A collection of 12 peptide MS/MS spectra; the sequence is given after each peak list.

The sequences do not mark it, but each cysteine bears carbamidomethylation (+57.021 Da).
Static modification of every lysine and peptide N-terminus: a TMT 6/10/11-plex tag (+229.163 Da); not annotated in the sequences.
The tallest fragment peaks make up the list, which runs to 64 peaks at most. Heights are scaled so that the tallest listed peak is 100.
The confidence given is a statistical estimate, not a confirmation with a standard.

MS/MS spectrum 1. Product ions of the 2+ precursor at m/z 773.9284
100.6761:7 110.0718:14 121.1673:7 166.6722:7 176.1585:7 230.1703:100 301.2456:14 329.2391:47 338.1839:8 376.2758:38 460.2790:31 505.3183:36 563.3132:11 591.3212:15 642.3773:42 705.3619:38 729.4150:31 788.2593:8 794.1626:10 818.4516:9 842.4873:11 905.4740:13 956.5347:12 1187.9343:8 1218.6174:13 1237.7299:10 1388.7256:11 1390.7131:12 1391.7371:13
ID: VMMNLSHEK - 0.99
Interpreted peaks: 110.0718 [imm(H)]; 230.1703 [tag ion]; 301.2456 [a1+]; 329.2391 [b1+]; 338.1839 [LSH internal]; 376.2758 [y1+]; 460.2790 [b2+]; 505.3183 [y2+]; 591.3212 [b3+]; 642.3773 [y3+]; 705.3619 [b4+]; 729.4150 [y4+]; 818.4516 [b5+]; 842.4873 [y5+]; 905.4740 [b6+]; 956.5347 [y6+]; 1218.6174 [y8+]

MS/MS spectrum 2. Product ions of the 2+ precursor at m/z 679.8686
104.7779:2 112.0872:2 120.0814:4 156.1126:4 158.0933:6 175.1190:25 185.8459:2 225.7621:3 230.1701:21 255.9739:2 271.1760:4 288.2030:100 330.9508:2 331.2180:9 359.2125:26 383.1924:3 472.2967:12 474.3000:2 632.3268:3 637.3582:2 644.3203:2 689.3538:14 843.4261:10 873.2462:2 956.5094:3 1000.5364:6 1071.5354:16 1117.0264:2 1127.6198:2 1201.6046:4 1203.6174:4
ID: EWPSNLDLR - 0.98
Interpreted peaks: 112.0872 [imm(R-NH3)]; 158.0933 [y1-NH3+]; 175.1190 [y1+]; 230.1701 [tag ion]; 271.1760 [y2-NH3+]; 288.2030 [y2+]; 331.2180 [a1+]; 359.2125 [b1+]; 843.4261 [b5+]; 956.5094 [b6+]; 1000.5364 [y8+]; 1071.5354 [b7+]

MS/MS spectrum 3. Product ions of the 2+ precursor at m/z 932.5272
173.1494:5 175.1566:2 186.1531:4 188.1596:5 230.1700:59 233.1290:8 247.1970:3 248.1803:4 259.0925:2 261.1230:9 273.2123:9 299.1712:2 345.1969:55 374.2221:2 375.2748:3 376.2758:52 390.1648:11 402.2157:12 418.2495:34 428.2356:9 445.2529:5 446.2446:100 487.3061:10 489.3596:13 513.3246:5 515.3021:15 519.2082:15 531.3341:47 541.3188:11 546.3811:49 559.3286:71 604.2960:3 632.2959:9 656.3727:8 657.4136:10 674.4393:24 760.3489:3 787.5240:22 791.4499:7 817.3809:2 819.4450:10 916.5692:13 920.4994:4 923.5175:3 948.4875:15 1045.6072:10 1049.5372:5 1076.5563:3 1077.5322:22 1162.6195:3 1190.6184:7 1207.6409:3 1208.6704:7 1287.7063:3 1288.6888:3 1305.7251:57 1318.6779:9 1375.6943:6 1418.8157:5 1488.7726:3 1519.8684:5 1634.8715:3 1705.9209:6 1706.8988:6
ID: DTLPYEELQGLK - 0.99
Interpreted peaks: 230.1700 [tag ion]; 233.1290 [PY-CO internal]; 259.0925 [EE internal]; 261.1230 [PY internal]; 299.1712 [LQG internal]; 345.1969 [b1+]; 376.2758 [y1+]; 390.1648 [PYE internal]; 418.2495 [a2+]; 428.2356 [b2-H2O+]; 446.2446 [b2+]; 489.3596 [y2+]; 519.2082 [PYEE internal]; 531.3341 [a3+]; 541.3188 [b3-H2O+]; 546.3811 [y3+]; 559.3286 [b3+]; 632.2959 [PYEEL internal]; 657.4136 [y4-NH3+]; 674.4393 [y4+]; 760.3489 [PYEELQ internal]; 787.5240 [y5+]; 791.4499 [a5+]; 819.4450 [b5+]; 916.5692 [y6+]; 923.5175 [p-H2O++]; 948.4875 [b6+]; 1045.6072 [y7+]; 1049.5372 [a7+]; 1077.5322 [b7+]; 1162.6195 [a8+]; 1190.6184 [b8+]; 1208.6704 [y8+]; 1287.7063 [y9-H2O+]; 1288.6888 [y9-NH3+]; 1305.7251 [y9+]; 1318.6779 [b9+]; 1375.6943 [b10+]; 1418.8157 [y10+]; 1488.7726 [b11+]; 1519.8684 [y11+]

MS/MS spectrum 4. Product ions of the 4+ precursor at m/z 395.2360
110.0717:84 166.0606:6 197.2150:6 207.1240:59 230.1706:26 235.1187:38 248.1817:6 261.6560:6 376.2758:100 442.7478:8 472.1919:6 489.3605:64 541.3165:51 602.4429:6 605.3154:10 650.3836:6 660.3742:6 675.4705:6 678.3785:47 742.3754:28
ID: M(ox)LDHPHIIK - 0.99
Interpreted peaks: 110.0717 [imm(H)]; 207.1240 [HP-CO internal]; 230.1706 [tag ion]; 235.1187 [HP internal]; 376.2758 [y1+]; 489.3605 [y2+]; 541.3165 [b3-CH4SO+]; 602.4429 [y3+]; 605.3154 [b3+]; 678.3785 [b4-CH4SO+]; 742.3754 [b4+]

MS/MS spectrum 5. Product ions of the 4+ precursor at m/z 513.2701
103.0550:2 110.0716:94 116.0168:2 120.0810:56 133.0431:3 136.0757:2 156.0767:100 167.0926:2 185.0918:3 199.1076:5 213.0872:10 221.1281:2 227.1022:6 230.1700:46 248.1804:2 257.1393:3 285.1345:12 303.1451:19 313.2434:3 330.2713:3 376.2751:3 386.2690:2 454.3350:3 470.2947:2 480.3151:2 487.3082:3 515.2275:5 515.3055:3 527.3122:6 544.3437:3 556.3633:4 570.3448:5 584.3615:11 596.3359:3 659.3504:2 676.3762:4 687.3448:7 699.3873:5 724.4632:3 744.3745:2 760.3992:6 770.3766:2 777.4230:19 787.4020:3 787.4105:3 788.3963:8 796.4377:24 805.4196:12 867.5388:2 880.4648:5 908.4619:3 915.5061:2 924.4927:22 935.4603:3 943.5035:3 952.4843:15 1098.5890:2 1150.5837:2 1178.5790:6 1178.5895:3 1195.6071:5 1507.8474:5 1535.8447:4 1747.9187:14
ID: RTGCTFPEKPDFH - 0.99
Interpreted peaks: 110.0716 [imm(H)]; 120.0810 [imm(F)]; 133.0431 [imm(C(cam))]; 156.0767 [y1+]; 185.0918 [PD-CO internal]; 199.1076 [PE-CO internal]; 213.0872 [PD internal]; 227.1022 [PE internal]; 230.1700 [tag ion]; 285.1345 [y2-H2O+]; 303.1451 [y2+]; 386.2690 [b1+]; 470.2947 [b2-NH3+]; 487.3082 [EK internal]; 515.2275 [y4+]; 527.3122 [b3-NH3+]; 544.3437 [b3+]; 570.3448 [KPD internal]; 584.3615 [PEK internal]; 687.3448 [b4-NH3+]; 699.3873 [EKPD internal]; 777.4230 [a5+]; 787.4105 [b5-H2O+]; 788.3963 [b5-NH3+]; 796.4377 [PEKPD internal]; 805.4196 [b5+]; 924.4927 [a6+]; 935.4603 [b6-NH3+]; 943.5035 [PEKPDF internal]; 952.4843 [b6+]; 1098.5890 [y7+]; 1150.5837 [a8+]; 1178.5790 [b8+]; 1507.8474 [a9+]; 1535.8447 [b9+]; 1747.9187 [b11+]

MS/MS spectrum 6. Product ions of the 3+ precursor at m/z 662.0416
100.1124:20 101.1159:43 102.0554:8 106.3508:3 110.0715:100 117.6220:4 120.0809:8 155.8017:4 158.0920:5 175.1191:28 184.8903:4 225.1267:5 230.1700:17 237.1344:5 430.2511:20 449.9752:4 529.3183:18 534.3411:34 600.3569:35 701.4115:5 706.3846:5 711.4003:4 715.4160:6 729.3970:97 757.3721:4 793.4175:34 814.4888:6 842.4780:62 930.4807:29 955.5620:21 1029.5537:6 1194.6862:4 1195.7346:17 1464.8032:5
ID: AEVAELLVHSGDFLVR - 0.99
Interpreted peaks: 102.0554 [imm(E)]; 110.0715 [imm(H)]; 120.0809 [imm(F)]; 158.0920 [y1-NH3+]; 175.1191 [y1+]; 230.1700 [tag ion]; 237.1344 [VH internal]; 430.2511 [b2+]; 529.3183 [b3+]; 534.3411 [y4+]; 600.3569 [b4+]; 706.3846 [y6+]; 729.3970 [b5+]; 793.4175 [y7+]; 814.4888 [a6+]; 842.4780 [b6+]; 930.4807 [y8+]; 955.5620 [b7+]; 1029.5537 [y9+]

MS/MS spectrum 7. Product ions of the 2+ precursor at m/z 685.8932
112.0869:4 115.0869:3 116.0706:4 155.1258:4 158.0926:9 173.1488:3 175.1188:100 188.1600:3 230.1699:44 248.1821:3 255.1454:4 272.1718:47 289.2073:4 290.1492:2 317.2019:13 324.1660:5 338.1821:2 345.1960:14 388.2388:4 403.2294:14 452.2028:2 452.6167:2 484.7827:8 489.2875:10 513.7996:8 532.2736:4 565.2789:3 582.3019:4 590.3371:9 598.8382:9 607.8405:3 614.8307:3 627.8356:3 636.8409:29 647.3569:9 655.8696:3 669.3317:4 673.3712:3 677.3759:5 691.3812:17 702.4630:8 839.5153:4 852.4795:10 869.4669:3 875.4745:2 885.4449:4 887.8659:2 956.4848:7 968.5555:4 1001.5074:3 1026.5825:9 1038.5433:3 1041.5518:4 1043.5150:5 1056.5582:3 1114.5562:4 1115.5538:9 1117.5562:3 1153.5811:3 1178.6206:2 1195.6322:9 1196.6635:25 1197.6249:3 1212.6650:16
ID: DKHEIDR - 0.98
Interpreted peaks: 112.0869 [imm(R-NH3)]; 158.0926 [y1-NH3+]; 175.1188 [y1+]; 230.1699 [tag ion]; 290.1492 [y2+]; 317.2019 [a1+]; 345.1960 [b1+]; 403.2294 [y3+]; 484.7827 [b4++]; 513.7996 [y6++]; 532.2736 [y4+]; 598.8382 [b6++]; 669.3317 [y5+]; 677.3759 [p-NH3++]; 702.4630 [b2+]; 839.5153 [b3+]; 968.5555 [b4+]; 1026.5825 [y6+]; 1196.6635 [b6+]

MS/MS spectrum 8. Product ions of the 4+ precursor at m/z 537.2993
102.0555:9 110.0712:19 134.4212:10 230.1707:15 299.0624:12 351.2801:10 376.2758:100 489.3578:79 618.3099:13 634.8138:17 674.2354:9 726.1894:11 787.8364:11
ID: EMQLHREDFEIIK - 0.90
Interpreted peaks: 102.0555 [imm(E)]; 110.0712 [imm(H)]; 230.1707 [tag ion]; 376.2758 [y1+]; 489.3578 [y2+]; 618.3099 [b3+]; 634.8138 [b8++]

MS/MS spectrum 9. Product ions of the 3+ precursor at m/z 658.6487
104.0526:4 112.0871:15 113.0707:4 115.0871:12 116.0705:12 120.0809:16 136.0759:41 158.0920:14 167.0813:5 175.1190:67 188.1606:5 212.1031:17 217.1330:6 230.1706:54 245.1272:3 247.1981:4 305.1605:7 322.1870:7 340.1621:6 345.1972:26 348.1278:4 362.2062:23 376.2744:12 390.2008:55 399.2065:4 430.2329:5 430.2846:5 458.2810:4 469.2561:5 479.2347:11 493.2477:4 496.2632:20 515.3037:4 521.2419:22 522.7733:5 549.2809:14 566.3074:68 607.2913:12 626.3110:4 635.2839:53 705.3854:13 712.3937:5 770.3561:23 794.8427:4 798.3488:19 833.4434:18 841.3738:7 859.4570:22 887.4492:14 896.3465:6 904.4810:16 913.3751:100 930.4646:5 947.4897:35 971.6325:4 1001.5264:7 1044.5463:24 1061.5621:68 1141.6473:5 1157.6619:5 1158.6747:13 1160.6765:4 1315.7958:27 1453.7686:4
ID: CMNYDPNQRPFFR - 0.99
Interpreted peaks: 104.0526 [imm(M)]; 112.0871 [imm(R-NH3)]; 120.0809 [imm(F)]; 136.0759 [imm(Y)]; 158.0920 [y1-NH3+]; 175.1190 [y1+]; 212.1031 [PN internal]; 217.1330 [PF-CO internal]; 230.1706 [tag ion]; 245.1272 [PF internal]; 305.1605 [y2-NH3+]; 322.1870 [y2+]; 340.1621 [PNQ internal]; 362.2062 [a1+]; 390.2008 [b1+]; 469.2561 [y3+]; 493.2477 [a2+]; 496.2632 [PNQR internal]; 521.2419 [b2+]; 522.7733 [y8-NH3++]; 549.2809 [y4-NH3+]; 566.3074 [y4+]; 607.2913 [a3+]; 635.2839 [b3+]; 705.3854 [y5-NH3+]; 770.3561 [a4+]; 798.3488 [b4+]; 833.4434 [y6-NH3+]; 896.3465 [b5-NH3+]; 913.3751 [b5+]; 947.4897 [y7-NH3+]; 1044.5463 [y8-NH3+]; 1061.5621 [y8+]

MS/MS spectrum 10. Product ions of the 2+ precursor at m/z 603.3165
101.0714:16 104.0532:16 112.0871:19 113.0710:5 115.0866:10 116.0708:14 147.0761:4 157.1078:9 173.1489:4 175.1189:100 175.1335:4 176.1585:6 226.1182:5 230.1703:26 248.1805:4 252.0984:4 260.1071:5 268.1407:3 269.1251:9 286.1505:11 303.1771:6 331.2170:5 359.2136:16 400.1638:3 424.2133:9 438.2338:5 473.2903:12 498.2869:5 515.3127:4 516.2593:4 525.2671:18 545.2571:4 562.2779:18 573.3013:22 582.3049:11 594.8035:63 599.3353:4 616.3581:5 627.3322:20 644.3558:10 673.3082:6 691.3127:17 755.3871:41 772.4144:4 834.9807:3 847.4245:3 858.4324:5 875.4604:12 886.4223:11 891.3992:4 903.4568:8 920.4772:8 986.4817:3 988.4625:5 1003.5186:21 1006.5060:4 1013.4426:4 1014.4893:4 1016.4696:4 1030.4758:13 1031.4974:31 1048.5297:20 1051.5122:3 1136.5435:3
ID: EREQMQR - 0.95
Interpreted peaks: 101.0714 [imm(Q)]; 104.0532 [imm(M)]; 112.0871 [imm(R-NH3)]; 157.1078 [y1-H2O+]; 175.1189 [y1+]; 230.1703 [tag ion]; 260.1071 [QM internal]; 286.1505 [y2-NH3+]; 303.1771 [y2+]; 331.2170 [a1+]; 359.2136 [b1+]; 424.2133 [y6++]; 498.2869 [b2-NH3+]; 515.3127 [b2+]; 516.2593 [b6++]; 562.2779 [y4+]; 594.8035 [p-NH3++]; 616.3581 [a3+]; 627.3322 [b3-NH3+]; 644.3558 [b3+]; 673.3082 [y5-H2O+]; 691.3127 [y5+]; 755.3871 [b4-NH3+]; 772.4144 [b4+]; 847.4245 [y6+]; 875.4604 [a5+]; 886.4223 [b5-NH3+]; 903.4568 [b5+]; 1014.4893 [b6-NH3+]

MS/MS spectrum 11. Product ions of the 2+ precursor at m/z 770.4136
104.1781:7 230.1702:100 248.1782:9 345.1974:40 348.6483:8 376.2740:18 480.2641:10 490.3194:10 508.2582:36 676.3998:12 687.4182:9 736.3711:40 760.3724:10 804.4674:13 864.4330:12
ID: DYIDQWNK - 0.99
Interpreted peaks: 230.1702 [tag ion]; 345.1974 [b1+]; 376.2740 [y1+]; 480.2641 [a2+]; 490.3194 [y2+]; 508.2582 [b2+]; 676.3998 [y3+]; 736.3711 [b4+]; 804.4674 [y4+]; 864.4330 [b5+]

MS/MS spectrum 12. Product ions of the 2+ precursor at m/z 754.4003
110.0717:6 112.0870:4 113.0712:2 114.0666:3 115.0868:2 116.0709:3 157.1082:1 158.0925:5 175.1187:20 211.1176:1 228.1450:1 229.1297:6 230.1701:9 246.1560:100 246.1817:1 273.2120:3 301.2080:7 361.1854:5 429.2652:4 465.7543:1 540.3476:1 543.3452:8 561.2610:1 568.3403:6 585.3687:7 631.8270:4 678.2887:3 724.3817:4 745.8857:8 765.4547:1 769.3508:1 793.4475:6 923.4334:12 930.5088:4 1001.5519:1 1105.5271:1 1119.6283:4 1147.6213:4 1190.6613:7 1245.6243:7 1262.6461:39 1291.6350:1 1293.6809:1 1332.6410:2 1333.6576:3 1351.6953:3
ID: AQRPGAHAEDAR - 0.99
Interpreted peaks: 110.0717 [imm(H)]; 112.0870 [imm(R-NH3)]; 157.1082 [y1-H2O+]; 158.0925 [y1-NH3+]; 175.1187 [y1+]; 228.1450 [y2-H2O+]; 229.1297 [y2-NH3+]; 230.1701 [tag ion]; 246.1560 [y2+]; 273.2120 [a1+]; 301.2080 [b1+]; 361.1854 [y3+]; 429.2652 [b2+]; 465.7543 [b7-NH3++]; 561.2610 [y5+]; 568.3403 [b3-NH3+]; 585.3687 [b3+]; 631.8270 [b10++]; 745.8857 [p-NH3++]; 769.3508 [y7+]; 793.4475 [b6-NH3+]; 923.4334 [y9+]; 930.5088 [b7-NH3+]; 1001.5519 [b8-NH3+]; 1119.6283 [a9+]; 1147.6213 [b9+]; 1245.6243 [b10-NH3+]; 1262.6461 [b10+]

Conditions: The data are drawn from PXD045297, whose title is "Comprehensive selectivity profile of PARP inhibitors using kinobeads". Organism: Homo sapiens. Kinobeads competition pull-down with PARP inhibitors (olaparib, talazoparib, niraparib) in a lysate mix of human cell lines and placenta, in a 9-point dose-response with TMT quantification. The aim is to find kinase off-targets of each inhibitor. Digest: trypsin.